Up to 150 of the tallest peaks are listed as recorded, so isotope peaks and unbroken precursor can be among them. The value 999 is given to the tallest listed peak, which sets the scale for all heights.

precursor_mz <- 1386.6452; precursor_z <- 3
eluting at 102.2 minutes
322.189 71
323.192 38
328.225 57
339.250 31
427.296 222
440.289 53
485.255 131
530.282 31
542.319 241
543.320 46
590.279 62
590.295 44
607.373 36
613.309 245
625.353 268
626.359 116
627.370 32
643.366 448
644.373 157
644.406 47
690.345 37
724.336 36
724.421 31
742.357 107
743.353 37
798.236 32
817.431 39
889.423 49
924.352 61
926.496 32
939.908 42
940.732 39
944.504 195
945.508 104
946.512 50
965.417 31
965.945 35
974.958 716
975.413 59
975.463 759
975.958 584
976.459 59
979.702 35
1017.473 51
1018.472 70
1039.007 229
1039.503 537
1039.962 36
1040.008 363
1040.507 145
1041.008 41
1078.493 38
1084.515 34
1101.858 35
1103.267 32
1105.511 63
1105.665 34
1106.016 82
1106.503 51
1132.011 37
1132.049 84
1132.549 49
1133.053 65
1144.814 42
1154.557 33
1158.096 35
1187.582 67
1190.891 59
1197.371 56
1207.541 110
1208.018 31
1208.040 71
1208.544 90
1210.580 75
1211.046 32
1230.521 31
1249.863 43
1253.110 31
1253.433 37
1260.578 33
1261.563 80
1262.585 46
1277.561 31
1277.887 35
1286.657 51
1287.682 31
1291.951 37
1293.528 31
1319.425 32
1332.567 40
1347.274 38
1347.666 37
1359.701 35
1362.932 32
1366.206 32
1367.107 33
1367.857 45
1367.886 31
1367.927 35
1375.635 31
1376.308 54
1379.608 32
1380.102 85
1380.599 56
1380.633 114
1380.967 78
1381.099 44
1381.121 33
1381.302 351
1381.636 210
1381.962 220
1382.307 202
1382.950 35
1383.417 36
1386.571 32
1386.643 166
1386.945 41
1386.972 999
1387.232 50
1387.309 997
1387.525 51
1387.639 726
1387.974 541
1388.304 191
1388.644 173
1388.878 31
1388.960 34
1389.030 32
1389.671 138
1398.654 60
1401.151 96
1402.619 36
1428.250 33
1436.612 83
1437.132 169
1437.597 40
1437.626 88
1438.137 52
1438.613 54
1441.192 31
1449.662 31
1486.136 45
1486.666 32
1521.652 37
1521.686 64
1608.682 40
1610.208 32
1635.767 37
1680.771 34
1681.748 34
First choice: LTIVDTPGFGDAVNNTEC(+47.98)WKPITDYVDQQFEQYFR, probability 0.90
Modified residues: trioxidation on C18
Calculated monoisotopic mass: 4156.9000 Da
Precursor mass error: +3.3 ppm
Bond coverage: 21 of 34
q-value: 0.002
From protein: Septin-5 (SEPTIN5, Q99719)
Residues: 104-138
Observed mass: 4156.914 Da
Annotated peaks: 322.19 -> y2, 328.23 -> b3, 427.30 -> b4, 440.29 -> int(KPIT), 485.26 -> y3, 542.32 -> b5, 543.32 -> b5 iso1, 590.28 -> int(PITDY), 613.31 -> y4, 625.35 -> b6-H2O, 626.36 -> b6-H2O iso1, 643.37 -> b6, 644.37 -> b6 iso1, 724.34 -> y5-H2O, 742.36 -> y5, 743.35 -> y5 iso1, 889.42 -> y6, 926.50 -> b9-H2O, 944.50 -> b9, 945.51 -> b9 iso1, 946.51 -> b9 iso2, 965.95 -> y15-H2O++, 974.96 -> y15++, 975.46 -> y15++ iso1, 975.96 -> y15++ iso2, 976.46 -> y15++ iso3, 1017.47 -> y7, 1039.01 -> y16++, 1039.50 -> y16++ iso1, 1040.01 -> y16++ iso2, 1040.51 -> y16++ iso3, 1105.51 -> b20++, 1106.02 -> b20++ iso1, 1132.05 -> y17++, 1132.55 -> y17++ iso1, 1133.05 -> y17++ iso2, 1187.58 -> b12, 1207.54 -> y18++, 1208.04 -> y18++ iso1, 1208.54 -> y18++ iso2, 1210.58 -> b22++, 1260.58 -> y9, 1286.66 -> b13, 1379.61 -> y21++, 1380.10 -> y21++ iso1, 1380.60 -> y21++ iso2, 1380.63 -> precursor-H2O+++, 1380.97 -> precursor-H2O+++ iso1, 1381.10 -> y21++ iso3, 1381.30 -> precursor-H2O+++ iso2, 1381.64 -> precursor-H2O+++ iso3, 1386.64 -> precursor+++, 1436.61 -> y22++, 1441.19 -> b26-NH3++, 1449.66 -> b26++, 1521.69 -> y24++

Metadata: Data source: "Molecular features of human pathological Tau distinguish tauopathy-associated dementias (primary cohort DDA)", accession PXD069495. The sample under study is from Homo sapiens. Experimental condition: material: cerebral cortex; clinical group: chronic traumatic encephalopathy; extract: sarkosyl-insoluble fraction. The protein sample was treated with trypsin for digestion. The peptides were measured on timsTOF Pro.